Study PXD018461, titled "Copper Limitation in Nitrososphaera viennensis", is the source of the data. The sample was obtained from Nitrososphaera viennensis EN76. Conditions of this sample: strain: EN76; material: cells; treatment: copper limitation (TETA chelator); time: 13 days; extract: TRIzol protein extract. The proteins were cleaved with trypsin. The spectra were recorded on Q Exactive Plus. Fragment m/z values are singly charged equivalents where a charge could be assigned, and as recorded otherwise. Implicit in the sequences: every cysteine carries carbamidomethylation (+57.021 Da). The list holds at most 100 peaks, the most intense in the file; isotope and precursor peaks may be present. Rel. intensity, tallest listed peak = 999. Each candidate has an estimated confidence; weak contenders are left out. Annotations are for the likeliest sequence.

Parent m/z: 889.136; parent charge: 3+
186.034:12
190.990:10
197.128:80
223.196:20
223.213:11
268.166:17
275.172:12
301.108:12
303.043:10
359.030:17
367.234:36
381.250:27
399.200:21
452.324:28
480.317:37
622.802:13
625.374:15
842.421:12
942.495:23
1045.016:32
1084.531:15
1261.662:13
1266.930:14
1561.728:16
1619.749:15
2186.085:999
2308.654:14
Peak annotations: 275.172 = y3 +AGK; 622.802 = y10^2; 1561.728 = y13 +TTD; 1045.016 = y18^2; 2186.085 = y19 +P; 381.250 = b4; 480.317 = b5 +V; 1084.531 = y19-H2O^2; 452.324 = a5; 197.128 = internal PV; 268.166 = internal GLP; 367.234 = internal GLPV; 399.200 = internal PPGF; 625.374 = internal PPGFII
Best candidate: LGLPVPPGFIITTDICEKFYEAGK
Conf.: highly likely
Modified residues: only the fixed ones
Chemical formula: C125H193N27O35S
Monoisotopic mass: 2664.3873 Da
Matched intensity: 88%
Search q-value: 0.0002
Protein match: pyruvate, phosphate dikinase (ppdK, A0A060HQ59)
Neutral mass: 2664.386 Da